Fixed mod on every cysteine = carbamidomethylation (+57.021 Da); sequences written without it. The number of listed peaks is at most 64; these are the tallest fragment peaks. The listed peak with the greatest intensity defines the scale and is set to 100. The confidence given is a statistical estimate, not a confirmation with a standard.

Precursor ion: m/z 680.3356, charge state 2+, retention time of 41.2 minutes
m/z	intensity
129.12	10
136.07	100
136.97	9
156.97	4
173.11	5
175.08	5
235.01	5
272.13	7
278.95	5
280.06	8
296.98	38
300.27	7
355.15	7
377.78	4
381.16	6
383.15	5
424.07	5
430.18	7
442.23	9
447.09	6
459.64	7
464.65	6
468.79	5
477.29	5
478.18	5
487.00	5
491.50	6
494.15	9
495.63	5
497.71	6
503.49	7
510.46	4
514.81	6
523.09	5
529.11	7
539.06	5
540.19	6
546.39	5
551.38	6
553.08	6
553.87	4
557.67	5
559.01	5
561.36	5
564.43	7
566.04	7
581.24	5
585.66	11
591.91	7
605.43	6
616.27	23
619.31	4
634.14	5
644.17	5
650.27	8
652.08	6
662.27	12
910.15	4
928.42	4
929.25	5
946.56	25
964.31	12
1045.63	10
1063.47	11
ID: KLISSSSSSSVYD (almost certain)
Modifications: none; Chemical formula: C57H94N14O24; Matched intensity: 36%; Cleavages seen: 5 of 12; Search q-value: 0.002; Precursor neutral mass: 1358.657 Da; Order taken from the database: K1-I3, Y12-D13
Fragment ions:
- 296.98: y2
- 355.15: b3
- 442.23: b4
- 616.27: b6
- 964.31: b10
- 1063.47: b11
- 278.95: y2-H2O
- 136.07: Imm-Y

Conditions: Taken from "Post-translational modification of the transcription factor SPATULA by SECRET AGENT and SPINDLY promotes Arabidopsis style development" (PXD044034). The sample comes from Arabidopsis thaliana. Experimental condition: material: inflorescence. For digestion, trypsin was used. Instrument: Orbitrap Fusion; fragmentation: HCD. Expect fragment mass errors of up to 0.5 m/z.